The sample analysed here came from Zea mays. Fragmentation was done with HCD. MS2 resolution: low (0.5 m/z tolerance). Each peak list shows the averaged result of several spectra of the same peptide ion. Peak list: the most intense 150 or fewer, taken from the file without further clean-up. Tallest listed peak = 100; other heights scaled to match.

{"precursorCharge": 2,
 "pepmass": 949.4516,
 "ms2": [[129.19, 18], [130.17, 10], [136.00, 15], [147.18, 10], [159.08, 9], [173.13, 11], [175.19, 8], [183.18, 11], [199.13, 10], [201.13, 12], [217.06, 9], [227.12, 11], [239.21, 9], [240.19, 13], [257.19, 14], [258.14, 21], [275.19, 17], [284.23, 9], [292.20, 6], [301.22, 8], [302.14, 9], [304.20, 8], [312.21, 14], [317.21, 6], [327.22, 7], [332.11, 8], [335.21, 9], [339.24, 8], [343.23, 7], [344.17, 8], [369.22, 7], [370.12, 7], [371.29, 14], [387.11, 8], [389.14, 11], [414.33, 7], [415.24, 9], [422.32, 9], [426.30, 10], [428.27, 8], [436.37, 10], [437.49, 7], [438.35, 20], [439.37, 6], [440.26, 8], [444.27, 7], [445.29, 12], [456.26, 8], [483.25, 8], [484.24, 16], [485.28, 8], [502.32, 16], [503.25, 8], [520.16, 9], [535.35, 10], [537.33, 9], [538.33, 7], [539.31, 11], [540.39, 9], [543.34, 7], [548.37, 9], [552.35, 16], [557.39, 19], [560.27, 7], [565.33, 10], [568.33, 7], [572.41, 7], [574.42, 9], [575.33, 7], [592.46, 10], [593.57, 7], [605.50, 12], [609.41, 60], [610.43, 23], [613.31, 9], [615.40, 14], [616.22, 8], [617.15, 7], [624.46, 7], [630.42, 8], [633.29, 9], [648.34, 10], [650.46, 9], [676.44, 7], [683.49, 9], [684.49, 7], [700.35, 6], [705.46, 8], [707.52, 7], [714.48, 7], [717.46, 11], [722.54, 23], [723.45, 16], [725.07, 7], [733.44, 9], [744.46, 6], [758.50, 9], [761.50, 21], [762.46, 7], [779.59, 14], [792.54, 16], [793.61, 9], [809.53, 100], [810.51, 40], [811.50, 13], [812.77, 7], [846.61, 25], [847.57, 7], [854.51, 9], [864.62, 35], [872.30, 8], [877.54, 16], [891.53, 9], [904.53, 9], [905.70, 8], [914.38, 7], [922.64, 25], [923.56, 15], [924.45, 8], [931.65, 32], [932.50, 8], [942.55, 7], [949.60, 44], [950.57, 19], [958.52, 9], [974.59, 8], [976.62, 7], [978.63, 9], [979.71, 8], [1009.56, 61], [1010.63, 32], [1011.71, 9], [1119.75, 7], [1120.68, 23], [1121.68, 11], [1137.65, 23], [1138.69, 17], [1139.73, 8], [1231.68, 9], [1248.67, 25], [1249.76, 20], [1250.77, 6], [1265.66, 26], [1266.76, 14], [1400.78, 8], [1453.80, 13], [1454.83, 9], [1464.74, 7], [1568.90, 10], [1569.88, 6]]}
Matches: {"LSEDGMQQSISLGNYQK": "very high"}
PTMs: none
Formula: C79H128N22O30S
Calculated monoisotopic mass: 1896.8887 Da
Explained intensity: 44%
Stretches of unproven order: L1-S2
Identified fragments: 147.18 is y1, 275.19 is y2, 438.35 is y3, 552.35 is y4, 609.41 is y5, 722.54 is y6, 809.53 is y7, 922.64 is y8, 1009.56 is y9, 1137.65 is y10, 1265.66 is y11, 1453.80 is y13, 1568.90 is y14, 201.13 is b2, 445.29 is b4, 502.32 is b5, 633.29 is b6, 761.50 is b7, 976.62 is b9, 129.19 is y1-H2O, 535.35 is y4-NH3, 705.46 is y6-NH3, 792.54 is y7-NH3, 1119.75 is y10-H2O, 1120.68 is y10-NH3, 183.18 is b2-H2O, 312.21 is b3-H2O, 484.24 is b5-H2O, 615.40 is b6-H2O, 744.46 is b7-NH3, 958.52 is b9-H2O, 173.13 is a2, 733.44 is a7, 439.37 is y3 M+1, 610.43 is y5 M+1, 762.46 is b7 M+1, 793.61 is y7-NH3 M+1, 810.51 is y7 M+1, 923.56 is y8 M+1, 1010.63 is y9 M+1, 1121.68 is y10-NH3 M+1, 1138.69 is y10 M+1, 1266.76 is y11 M+1, 1454.83 is y13 M+1, 1569.88 is y14 M+1